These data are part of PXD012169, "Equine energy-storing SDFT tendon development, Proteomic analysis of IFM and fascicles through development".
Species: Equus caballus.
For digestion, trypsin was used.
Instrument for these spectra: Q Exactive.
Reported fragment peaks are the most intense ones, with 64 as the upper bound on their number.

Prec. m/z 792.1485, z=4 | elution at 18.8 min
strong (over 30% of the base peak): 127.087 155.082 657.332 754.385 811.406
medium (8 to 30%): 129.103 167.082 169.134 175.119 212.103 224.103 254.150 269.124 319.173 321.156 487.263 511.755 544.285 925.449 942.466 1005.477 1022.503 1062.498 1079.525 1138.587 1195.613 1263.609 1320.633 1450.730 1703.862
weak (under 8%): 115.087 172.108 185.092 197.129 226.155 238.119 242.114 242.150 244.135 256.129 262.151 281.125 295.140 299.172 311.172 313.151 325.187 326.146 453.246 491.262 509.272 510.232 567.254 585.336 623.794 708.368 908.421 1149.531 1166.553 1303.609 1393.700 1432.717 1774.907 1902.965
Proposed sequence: GTKGP[Oxidation]KGENGPVGPTGPVGAAGPSGPNGPP[Oxidation]GPAGSR
How sure: 45%
Alternative assignments: anything else - 55%
Interpreted peaks:
175.119,y1 +R
262.151,y2 +S
319.173,y3 +G
487.263,y5 +PA
244.135,y5++
544.285,y6 +G
657.332,y7 +P[Oxidation]
754.385,y8 +P
811.406,y9 +G
925.449,y10 +N
1022.503,y11 +P
511.755,y11++
1079.525,y12 +G
1166.553,y13 +S
1263.609,y14 +P
1320.633,y15 +G
585.336,b6
942.466,b10
1138.587,b12 +PV
1195.613,b13 +G
1393.700,b15 +PT
1450.730,b16 +G
1703.862,b19 +PVG
1774.907,b20 +A
1902.965,b22 +AG
908.421,y10-NH3
1005.477,y11-NH3
1062.498,y12-NH3
1149.531,y13-NH3
623.794,y14-NH3++
1303.609,y15-NH3
1432.717,b16-H2O
127.087,int(GP-CO)
155.082,int(GP)
167.082,int(PS-H2O)
169.134,int(PV-CO)
185.092,int(PS)
197.129,int(PV)
212.103,int(PN)
224.103,int(GPS-H2O)
238.119,int(GPT-H2O)
242.114,int(GPS)
242.150,int(P[Oxidation]K)
254.150,int(GPV)
256.129,int(GPT)
269.124,int(NGP)
299.172,int(KGP[Oxidation])
311.172,int(GPVG)
313.151,int(GPTG)
325.187,int(PVGA)
326.146,int(GPNG)
453.246,int(PVGAAG)
509.272,int(PVGPTG)
510.232,int(PSGPNG)